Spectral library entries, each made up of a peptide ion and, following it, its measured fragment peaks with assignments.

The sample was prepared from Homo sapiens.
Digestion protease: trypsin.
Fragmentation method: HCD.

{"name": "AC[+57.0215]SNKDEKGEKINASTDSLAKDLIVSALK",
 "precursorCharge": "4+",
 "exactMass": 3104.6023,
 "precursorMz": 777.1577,
 "mz_array": [104.053,115.087,120.081,129.102,130.086,147.113,175.119,200.139,204.080,215.048,228.098,232.075,240.134,260.196,331.234,333.187,418.265,480.255,493.816,517.334,529.335,624.287,629.393,630.416,663.054,671.823,676.271,680.830,684.345,743.500,759.398,759.647,772.660,772.906,773.154,773.392,773.646,773.874,778.875,780.946,788.378,805.312,809.455,810.785,813.390,816.467,826.068,858.531,873.487,924.926,930.032,930.526,933.406,949.804,958.854,959.536,968.440,986.623,987.647,1016.482,1024.981,1057.666,1060.500,1119.472],
 "intensity_array": [6,5,9,100,18,35,6,12,10,11,6,24,7,16,7,10,16,10,14,15,9,21,19,14,6,8,13,16,14,14,9,12,8,20,22,17,7,5,11,6,10,8,8,7,10,7,8,37,20,14,12,17,6,5,17,15,12,17,8,5,12,14,16,6],
 "ann": ["","","","y(1)-H2O+","y(1)-NH3+","y(1)+","","int AK","a(2)+","","","b(2)+","","y(2)+","y(3)+","","y(4)+","","y(9)++","y(5)+","y(10)++","b(11)++","y(12)++","y(6)+","y(19)+++","b(12)-H2O++","b(6)+","b(12)++","","y(7)+","y(28)++++","y(28)++++ isotope","precursor-H2O++++","precursor-NH3++++","precursor-NH3++++ isotope","","","","","y(15)++","b(22)+++","b(7)+","","y(23)+++","","y(16)++","b(23)+++","y(8)+","y(17)++","b(17)++","y(18)++","y(18)++ isotope","b(8)+","","y(27)+++","","b(18)++","y(9)+","","","b(19)++","y(10)+","b(20)++","b(10)+"]}
P(correct): 0.99

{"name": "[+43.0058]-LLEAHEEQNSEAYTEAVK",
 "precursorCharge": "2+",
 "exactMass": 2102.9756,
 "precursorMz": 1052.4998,
 "mz_array": [129.102,130.086,136.076,147.113,157.097,167.093,175.119,195.088,199.180,209.103,222.087,231.098,239.114,243.134,246.181,247.108,267.109,270.181,302.134,317.218,318.145,335.148,338.146,353.157,399.224,440.187,446.261,465.198,470.261,547.309,579.325,588.768,607.320,650.821,653.289,693.358,710.371,736.362,781.409,817.869,853.387,865.403,881.349,925.365,993.468,997.485,1107.506,1108.494,1111.528,1239.591,1271.549,1300.640,1306.554,1323.579,1351.611,1368.626,1377.585,1394.619,1400.578,1497.668,1600.708,1634.728,1688.735,1801.773],
 "intensity_array": [46,24,57,49,27,16,12,23,12,17,13,25,100,20,43,14,15,42,24,47,16,14,17,29,40,11,26,11,14,39,13,13,36,13,11,13,22,22,20,19,11,18,13,15,19,12,12,11,14,13,15,43,14,16,19,29,11,31,14,31,12,19,13,17],
 "ann": ["a(1)+","y(1)-NH3+","imm. Y","y(1)+","b(1)+","","","","","int AH","","int TE","int HE-CO","int LE","y(2)+","","int HE","b(2)+","int TEA","y(3)+","","","int EAH","","b(3)+","","y(4)+","int EAYT","b(4)+","y(5)+","a(5)+","b(10)-H2O++","b(5)+","","b(11)-H2O++","","y(6)+","b(6)+","y(7)+","y(14)++","y(15)++","b(7)+","","","b(8)+","y(9)+","b(9)+","","y(10)+","y(11)+","","","b(11)-NH3+","b(11)+","y(12)-NH3+","y(12)+","b(12)-NH3+","b(12)+","","y(13)+","","y(14)+","y(15)-NH3+",""]}
P(correct): 0.99

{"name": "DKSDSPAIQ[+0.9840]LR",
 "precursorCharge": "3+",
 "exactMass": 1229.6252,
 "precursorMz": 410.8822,
 "mz_array": [120.081,129.102,136.076,141.102,147.113,156.113,158.092,169.097,175.119,197.129,200.122,201.123,203.066,215.139,226.119,243.134,244.130,253.117,265.669,271.176,277.985,288.203,292.637,295.012,296.124,301.643,305.991,306.634,313.151,315.640,327.078,331.162,337.022,349.713,369.129,382.210,399.235,400.181,400.230,414.210,416.262,417.245,418.194,428.176,440.177,446.188,458.189,497.201,498.184,499.251,515.210,529.345,530.330,533.220,591.333,596.262,601.367,605.334,614.277,666.279,673.318,683.300,698.419,701.309],
 "intensity_array": [4,10,4,5,3,3,7,6,27,3,4,7,2,7,7,5,6,4,9,10,2,70,6,43,3,15,26,5,5,10,4,6,10,12,4,3,11,4,3,3,3,81,3,10,2,16,3,4,5,3,43,4,100,69,3,3,51,2,4,2,3,9,8,33],
 "ann": ["","","","int PA-CO","","","y(1)-NH3+","int PA","y(1)+","","","","int SD","int IQ[+0.9840]-CO","b(2)-H2O+","int IQ[+0.9840]","b(2)+","","y(4)++","y(2)-NH3+","","y(2)+","","","","","","b(6)-H2O++","b(3)-H2O+","b(6)++","","b(3)+","","y(6)++","","","y(3)-H2O+","","","","","y(3)+","a(4)+","b(4)-H2O+","","b(4)+","","","","","b(5)-H2O+","","y(4)+","b(5)+","","","y(5)+","","","","a(7)+","b(7)-H2O+","y(6)+","b(7)+"]}
P(correct): 0.99